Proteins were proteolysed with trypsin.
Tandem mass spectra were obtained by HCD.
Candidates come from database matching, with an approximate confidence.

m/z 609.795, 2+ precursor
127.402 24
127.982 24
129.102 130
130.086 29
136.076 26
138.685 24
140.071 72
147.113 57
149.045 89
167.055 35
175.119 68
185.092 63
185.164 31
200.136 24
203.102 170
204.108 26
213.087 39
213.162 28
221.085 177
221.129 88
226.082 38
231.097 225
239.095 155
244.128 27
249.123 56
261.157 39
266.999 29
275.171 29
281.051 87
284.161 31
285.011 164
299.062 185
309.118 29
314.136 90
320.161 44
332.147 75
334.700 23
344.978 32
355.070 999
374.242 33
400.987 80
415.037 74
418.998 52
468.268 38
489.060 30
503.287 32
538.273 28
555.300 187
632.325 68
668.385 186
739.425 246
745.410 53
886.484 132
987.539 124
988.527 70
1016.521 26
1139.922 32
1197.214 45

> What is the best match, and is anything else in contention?
ETNELEELNK (0.99)

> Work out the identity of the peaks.
| m/z | ion |
|---|---|
| 129.102 | y1-H2O |
| 130.086 | y1-NH3 |
| 147.113 | y1 |
| 203.102 | a2 |
| 213.087 | b2-H2O |
| 231.097 | b2 |
| 244.128 | y2-NH3 |
| 261.157 | y2 |
| 374.242 | y3 |
| 503.287 | y4 |
| 632.325 | y5 |
| 745.410 | y6 |

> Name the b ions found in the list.
b2.

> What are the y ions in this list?
y1, y2, y3, y4, y5 and y6.

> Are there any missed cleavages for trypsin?
No missed cleavages.